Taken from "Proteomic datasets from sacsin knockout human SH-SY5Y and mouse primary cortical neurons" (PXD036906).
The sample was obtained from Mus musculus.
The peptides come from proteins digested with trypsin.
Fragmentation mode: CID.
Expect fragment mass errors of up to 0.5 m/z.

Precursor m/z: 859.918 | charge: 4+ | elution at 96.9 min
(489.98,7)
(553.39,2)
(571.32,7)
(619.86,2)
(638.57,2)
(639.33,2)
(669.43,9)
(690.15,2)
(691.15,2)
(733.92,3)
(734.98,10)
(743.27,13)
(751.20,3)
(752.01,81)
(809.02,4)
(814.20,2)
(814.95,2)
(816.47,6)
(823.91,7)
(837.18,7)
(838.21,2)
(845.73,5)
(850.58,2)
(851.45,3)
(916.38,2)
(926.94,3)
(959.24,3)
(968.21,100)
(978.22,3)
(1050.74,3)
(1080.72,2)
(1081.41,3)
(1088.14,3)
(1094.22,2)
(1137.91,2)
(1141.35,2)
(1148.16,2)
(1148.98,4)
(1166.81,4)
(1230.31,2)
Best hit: (tmt)-YK(tmt)VEYPVMYSTDPENGHMFNC(cam)IQR
Est. probability: 0.99
Matched intensity: 76% | Bond coverage: 10 of 23 | Stretches of unproven order: Y1-E4, P6-V7, S10-D12, P13-E14, N15-H17, N20-R24
Interpreted peaks: y7+ at 968.21 | y12++ at 752.01 | y12-NH3++ or y12-H2O++ at 743.27 | b8++ at 734.98 | b7++ at 669.43 | b5++ at 571.32 | y6+ at 837.18 | b9++ at 816.47 | b4+ at 978.22 | b5+ at 1141.35 | y6+ isotope at 838.21 | y5+ at 690.15 | y10++ at 638.57